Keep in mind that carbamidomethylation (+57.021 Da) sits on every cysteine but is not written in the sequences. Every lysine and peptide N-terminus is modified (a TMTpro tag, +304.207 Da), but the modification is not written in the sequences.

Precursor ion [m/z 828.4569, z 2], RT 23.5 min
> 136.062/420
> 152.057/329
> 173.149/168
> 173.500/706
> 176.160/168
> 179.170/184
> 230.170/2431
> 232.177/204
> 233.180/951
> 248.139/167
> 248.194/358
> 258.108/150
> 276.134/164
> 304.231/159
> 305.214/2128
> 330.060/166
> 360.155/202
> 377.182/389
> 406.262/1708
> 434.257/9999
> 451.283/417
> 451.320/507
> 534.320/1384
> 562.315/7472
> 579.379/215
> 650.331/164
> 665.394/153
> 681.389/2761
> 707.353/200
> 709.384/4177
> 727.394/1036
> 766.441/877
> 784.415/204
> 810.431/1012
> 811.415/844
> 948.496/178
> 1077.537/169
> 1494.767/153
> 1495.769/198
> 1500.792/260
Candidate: ESEGLQEQK (firm, 99%)
Elemental formula: C58[13C]14H120N14[15N]4O25 | Calculated mass: 1654.9023 Da | Error: -1.8 ppm | Intensity explained: 35% | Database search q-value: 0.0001 | Protein match: Testis expressed gene 10 (Predicted) (Tex10, A6KJF4) | Residues: 247-255 | Precursor neutral mass: 1654.899 Da | Order not shown by the fragments: S2-E3, L5-Q6
Peak identities: 305.214 is cleaved tag, 406.262 is a1, 434.257 is b1, 451.320 is y1, 579.379 is y2, 650.331 is b3, 707.353 is b4, 948.496 is b6, 1077.537 is b7

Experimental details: The sample was obtained from Rattus norvegicus. Sample details: material: whole brain. The digest was prepared with trypsin. Instrument: Orbitrap Fusion, HCD.